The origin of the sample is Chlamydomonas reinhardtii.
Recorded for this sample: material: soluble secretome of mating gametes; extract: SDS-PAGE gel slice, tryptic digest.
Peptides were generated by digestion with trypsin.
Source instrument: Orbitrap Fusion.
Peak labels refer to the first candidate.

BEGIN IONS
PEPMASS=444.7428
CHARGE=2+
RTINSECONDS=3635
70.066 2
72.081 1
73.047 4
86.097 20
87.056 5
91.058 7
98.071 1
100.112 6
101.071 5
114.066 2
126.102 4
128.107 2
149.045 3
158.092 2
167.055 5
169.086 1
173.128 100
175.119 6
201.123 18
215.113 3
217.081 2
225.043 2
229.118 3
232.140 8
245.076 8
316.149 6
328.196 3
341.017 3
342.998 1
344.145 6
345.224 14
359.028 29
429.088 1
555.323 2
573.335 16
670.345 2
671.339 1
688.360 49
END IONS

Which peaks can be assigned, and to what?
* 175.119 = y1
* 232.140 = y2
* 345.224 = y3
* 573.335 = y5
* 688.360 = y6
* 201.123 = b2
* 316.149 = b3
* 158.092 = y1-NH3
* 215.113 = y2-NH3
* 328.196 = y3-NH3
* 555.323 = y5-H2O
* 670.345 = y6-H2O
* 671.339 = y6-NH3
* 173.128 = a2
* 217.081 = internal DE-CO
* 229.118 = internal LD
* 245.076 = internal DE
* 344.145 = internal DEV
* 72.081 = imm(V)
* 86.097 = imm(L/I)

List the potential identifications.
- SLDEVIGR: firm

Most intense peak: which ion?
m/z 173.128 = a2; the first 2 residues (SL), charge 1+, minus CO.

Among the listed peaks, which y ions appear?
y1, y2, y3, y5 and y6.

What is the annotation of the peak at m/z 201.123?
mz=201.123; ion=b2; description=the first 2 residues (SL), charge 1+

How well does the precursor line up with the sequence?
Using the theoretical m/z of 444.7429, one obtains an error of -0.2 ppm.